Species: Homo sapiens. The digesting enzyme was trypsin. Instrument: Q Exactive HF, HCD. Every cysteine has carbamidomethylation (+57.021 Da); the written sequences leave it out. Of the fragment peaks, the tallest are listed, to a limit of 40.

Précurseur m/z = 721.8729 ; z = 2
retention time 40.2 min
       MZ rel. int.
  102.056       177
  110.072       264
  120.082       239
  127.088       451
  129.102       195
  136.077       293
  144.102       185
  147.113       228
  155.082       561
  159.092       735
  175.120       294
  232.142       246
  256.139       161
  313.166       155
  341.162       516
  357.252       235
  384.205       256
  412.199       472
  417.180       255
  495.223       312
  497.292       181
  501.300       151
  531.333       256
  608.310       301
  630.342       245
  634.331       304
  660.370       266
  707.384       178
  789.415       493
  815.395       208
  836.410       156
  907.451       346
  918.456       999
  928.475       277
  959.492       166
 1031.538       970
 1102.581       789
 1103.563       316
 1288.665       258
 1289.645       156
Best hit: GPWALEEESLVGR
Estimated confidence: 99%
PTMs: none | Calculated mass: 1441.7201 Da | Error: +7.7 ppm | Intensity explained: 60% | Cleavages seen: 9 of 12 | Protein: Ladinin-1 (LAD1, O00515) | Protein positions: 152-164 | Protein's organism: Homo sapiens | Observed mass: 1441.731 Da
What each peak is:
102.056: immonium E
127.088: a2
155.082: b2
159.092: immonium W
175.120: y1
232.142: y2
313.166: a3
341.162: b3
384.205: a4
412.199: b4
531.333: y5
660.370: y6
789.415: y7
918.456: y8
1031.538: y9
1102.581: y10
1288.665: y11